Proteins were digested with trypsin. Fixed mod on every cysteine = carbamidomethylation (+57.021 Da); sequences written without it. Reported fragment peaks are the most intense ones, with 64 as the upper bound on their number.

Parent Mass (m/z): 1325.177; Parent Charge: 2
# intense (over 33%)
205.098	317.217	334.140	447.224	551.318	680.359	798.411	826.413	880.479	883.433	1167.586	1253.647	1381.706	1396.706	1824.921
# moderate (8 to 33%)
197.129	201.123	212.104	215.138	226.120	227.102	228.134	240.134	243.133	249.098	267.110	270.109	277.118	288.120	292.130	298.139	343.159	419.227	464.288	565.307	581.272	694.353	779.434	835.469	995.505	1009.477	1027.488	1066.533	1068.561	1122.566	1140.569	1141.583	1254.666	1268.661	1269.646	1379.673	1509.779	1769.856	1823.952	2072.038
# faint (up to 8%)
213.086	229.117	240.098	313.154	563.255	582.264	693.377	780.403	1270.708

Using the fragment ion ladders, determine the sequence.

Charge 2+ and m/z 1325.177 put the neutral mass of the precursor at 2648.339 Da.

For the y series, read from the C-terminus and start from water plus a proton (19.018):
y 317.217: +298.199 = residues left unassigned
y 464.288: +147.071 = F
y 551.318: +87.030 = S
y 680.359: +129.041 = E
y 779.434: +99.075 = V
y 880.479: +101.045 = T
y 995.505: +115.026 = D
y 1066.533: +71.028 = A
y 1167.586: +101.053 = T
y 1396.706: +229.120 = maybe Q + T; order not shown
y 1509.779: +113.073 = L/I
y 1823.952: +314.173 = maybe K + W; order not shown
MH+ exceeds the last y ion by 825.39, corresponding to residues left unassigned

b ions: N-terminus first, starting mass one proton (1.007):
b2 205.098: +204.091 = maybe F + G; order not shown
b3 334.140: +129.042 = E
b4 447.224: +113.084 = L/I
b 826.413: +379.189 = residues left unassigned
b 883.433: +57.020 = G
b 1027.488: +144.055 = maybe G + S; order not shown
b 1140.569: +113.081 = L/I
b 1253.647: +113.078 = L/I
b 1381.706: +128.059 = Q
b 1769.856: +388.150 = residues left unassigned

Joining the ladders at b 1381.706 and y 1167.586: 101.06 = T

These steps get as far as [gap 204.091]EL[gap 379.189]G[gap 144.055]LLQTTADTVESF[gap 298.199], leaving the gaps open. I and L are not distinguished.

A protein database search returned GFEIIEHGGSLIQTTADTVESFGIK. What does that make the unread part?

204.091 = GF (calculated 204.090)
379.189 = IEH (calculated 379.186)
144.055 = GS (calculated 144.053)
298.199 = GIK (calculated 298.200)
Whole peptide: calculated 2648.333 Da, measured 2648.339.

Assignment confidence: 99%
Peaks accounted for: 334.140 is b3; 205.098 is b2; 551.318 is y5; 880.479 is y8; 1253.647 is b12; 883.433 is b8; 317.217 is y3; 1396.706 is y13; 680.359 is y6; 826.413 is b7; 1381.706 is b13; 447.224 is b4; 798.411 is a7; 1167.586 is y11; 1122.566 is b11-H2O; 1027.488 is b10; 464.288 is y4; 1823.952 is y18; 1140.569 is b11; 1509.779 is y14; 1268.661 is y12; 1379.673 is y13-NH3; 243.133 is internal EI; 995.505 is y9; 277.118 is internal FE; 267.110 is internal EH; 215.138 is internal EI-CO; 292.130 is internal SFG; 1009.477 is b10-H2O; 2072.038 is y20-H2O; 201.123 is internal SL; 270.109 is internal TAD-H2O; 419.227 is a4; 1066.533 is y10; 288.120 is internal TAD; 779.434 is y7; 1769.856 is b17; 249.098 is internal EH-H2O; 229.117 is internal VE